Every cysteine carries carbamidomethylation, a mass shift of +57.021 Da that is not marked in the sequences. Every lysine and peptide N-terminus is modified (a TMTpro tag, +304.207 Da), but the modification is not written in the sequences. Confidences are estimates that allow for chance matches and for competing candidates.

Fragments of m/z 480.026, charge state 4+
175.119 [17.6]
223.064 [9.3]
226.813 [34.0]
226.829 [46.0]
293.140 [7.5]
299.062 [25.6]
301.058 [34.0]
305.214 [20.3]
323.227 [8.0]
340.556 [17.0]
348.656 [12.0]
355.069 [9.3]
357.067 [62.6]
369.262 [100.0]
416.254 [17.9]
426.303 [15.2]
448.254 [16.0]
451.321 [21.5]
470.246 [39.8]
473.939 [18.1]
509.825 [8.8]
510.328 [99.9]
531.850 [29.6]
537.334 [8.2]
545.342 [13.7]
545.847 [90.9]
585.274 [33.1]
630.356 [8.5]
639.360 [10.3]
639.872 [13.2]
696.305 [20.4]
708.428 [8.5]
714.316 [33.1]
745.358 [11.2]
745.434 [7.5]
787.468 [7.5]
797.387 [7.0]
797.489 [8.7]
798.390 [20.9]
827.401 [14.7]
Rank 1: KPQGALEDGTHR
Reliability: very high, 99%
Alternatives: none
Modified residues: only the fixed ones
Explained intensity: 50%
Cleavages seen: 7 of 11
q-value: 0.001
Measured neutral mass: 1916.075 Da
Stretches of unproven order: P2-G4, G9-H11
Explained peaks: 175.12 is y1, 293.14 is y5++, 305.21 is intact tag, 348.66 is y6-H2O++, 369.26 is b1++, 470.25 is y4, 510.33 is b4++, 537.33 is b5-NH3++, 545.85 is b5++, 585.27 is y5, 696.31 is y6-H2O, 714.32 is y6, 827.40 is y7

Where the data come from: Protease for the digest: trypsin. The measurements were made on Orbitrap Fusion Lumos.